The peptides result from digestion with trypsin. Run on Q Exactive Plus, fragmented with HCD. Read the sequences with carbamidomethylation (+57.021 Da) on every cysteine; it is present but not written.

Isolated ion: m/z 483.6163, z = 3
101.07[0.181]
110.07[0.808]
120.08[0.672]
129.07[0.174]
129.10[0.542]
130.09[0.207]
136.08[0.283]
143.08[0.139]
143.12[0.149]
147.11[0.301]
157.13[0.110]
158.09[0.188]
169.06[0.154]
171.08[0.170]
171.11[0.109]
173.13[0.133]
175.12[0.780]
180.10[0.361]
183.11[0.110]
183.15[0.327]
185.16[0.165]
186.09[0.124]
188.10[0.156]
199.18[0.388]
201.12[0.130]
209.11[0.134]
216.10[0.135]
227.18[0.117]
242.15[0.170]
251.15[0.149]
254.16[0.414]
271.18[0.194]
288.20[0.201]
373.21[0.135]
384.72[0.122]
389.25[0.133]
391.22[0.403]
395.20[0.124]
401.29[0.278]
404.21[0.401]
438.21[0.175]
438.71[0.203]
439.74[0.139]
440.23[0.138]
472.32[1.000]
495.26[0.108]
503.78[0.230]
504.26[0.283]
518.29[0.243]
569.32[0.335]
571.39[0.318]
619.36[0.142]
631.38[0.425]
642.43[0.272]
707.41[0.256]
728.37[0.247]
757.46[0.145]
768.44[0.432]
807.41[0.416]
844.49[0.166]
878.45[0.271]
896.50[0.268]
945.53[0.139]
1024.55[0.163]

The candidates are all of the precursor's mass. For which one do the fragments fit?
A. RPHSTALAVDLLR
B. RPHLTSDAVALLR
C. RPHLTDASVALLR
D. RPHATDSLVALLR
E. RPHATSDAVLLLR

B, sequence RPHLTSDAVALLR. b and y ions that find a matching peak: 5 for A, 14 for B, 10 for C, 8 for D and 5 for E.

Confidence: 99%
Labelled peaks:
ion	m/z
y(4)	472.32
H immonium	110.07
y(1)	175.12
b(7)	807.41
b(2)	254.16
b(3)	391.22
b(7)^2	404.21
internal LL-CO	199.18
y(5)	571.39
y(3)	401.29
y(6)	642.43
b(8)	878.45
y(2)	288.20
y(2)-NH3	271.18
y(1)-NH3	158.09
internal AVA	242.15
y(8)	844.49
internal AV-CO	143.12
internal HL	251.15
y(7)	757.46
y(9)	945.53
b(3)-H2O	373.21
b(7)-H2O^2	395.20
internal LL	227.18
internal AV	171.11